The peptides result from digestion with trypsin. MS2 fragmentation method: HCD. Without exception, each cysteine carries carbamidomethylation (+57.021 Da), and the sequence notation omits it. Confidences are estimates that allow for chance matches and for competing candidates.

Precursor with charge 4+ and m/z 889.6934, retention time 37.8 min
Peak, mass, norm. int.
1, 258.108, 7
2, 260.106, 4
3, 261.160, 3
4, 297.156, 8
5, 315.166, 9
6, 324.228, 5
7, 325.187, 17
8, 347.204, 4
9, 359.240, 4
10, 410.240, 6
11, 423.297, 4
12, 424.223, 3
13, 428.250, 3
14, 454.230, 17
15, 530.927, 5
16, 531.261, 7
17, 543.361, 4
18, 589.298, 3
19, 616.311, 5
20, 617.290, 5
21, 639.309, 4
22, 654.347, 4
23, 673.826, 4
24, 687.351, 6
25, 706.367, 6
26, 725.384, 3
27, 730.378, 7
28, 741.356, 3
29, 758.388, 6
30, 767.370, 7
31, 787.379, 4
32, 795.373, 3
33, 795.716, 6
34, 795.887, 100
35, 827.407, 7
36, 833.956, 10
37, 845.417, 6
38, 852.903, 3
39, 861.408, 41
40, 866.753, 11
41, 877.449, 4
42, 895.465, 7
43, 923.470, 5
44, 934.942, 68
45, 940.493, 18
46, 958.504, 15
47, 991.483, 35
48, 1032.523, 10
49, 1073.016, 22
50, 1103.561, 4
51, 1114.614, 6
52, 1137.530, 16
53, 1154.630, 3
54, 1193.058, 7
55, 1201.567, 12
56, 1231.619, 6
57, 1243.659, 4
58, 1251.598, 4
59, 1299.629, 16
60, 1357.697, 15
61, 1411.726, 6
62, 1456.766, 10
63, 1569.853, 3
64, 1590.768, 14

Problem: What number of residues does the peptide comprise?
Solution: Residues: 30.

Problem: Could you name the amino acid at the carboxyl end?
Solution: Arginine (R)

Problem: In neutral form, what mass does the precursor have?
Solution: Using (m/z − 1.00728) × 4, the mass is 3554.744 Da.

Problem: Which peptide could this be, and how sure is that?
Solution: LNSIMQASLPVQEYLFMPFDQAHKQYETAR - very high

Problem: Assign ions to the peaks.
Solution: {"258.108": "int(QE)", "260.106": "int(MQ)", "261.160": "int(LF)", "297.156": "b(3)-H2O", "315.166": "b(3)", "325.187": "int(PVQ)", "347.204": "y(3)", "410.240": "b(4)-H2O", "424.223": "int(YLF)", "428.250": "b(4)", "454.230": "int(PVQE)", "530.927": "y(13)+++", "531.261": "y(13)+++ M+1", "616.311": "y(10)++", "617.290": "int(PVQEY)", "639.309": "y(5)", "673.826": "y(11)++", "687.351": "b(6)", "730.378": "int(PVQEYL)", "741.356": "b(7)-NH3", "758.388": "b(7)", "767.370": "y(6)", "787.379": "y(13)-NH3++", "795.887": "y(13)++", "827.407": "b(8)-H2O", "845.417": "b(8)", "861.408": "y(14)++", "866.753": "y(21)+++", "877.449": "y(7)-H2O", "895.465": "y(7)", "934.942": "y(15)++", "940.493": "b(9)-H2O", "958.504": "b(9)", "991.483": "y(16)++", "1032.523": "y(8)", "1073.016": "y(17)++", "1103.561": "y(9)", "1137.530": "y(18)++", "1154.630": "b(11)", "1193.058": "y(19)-NH3++", "1201.567": "y(19)++", "1231.619": "y(10)", "1299.629": "y(21)++", "1411.726": "b(13)", "1590.768": "y(13)"}

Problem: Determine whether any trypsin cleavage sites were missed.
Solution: It contains 1, located after K24.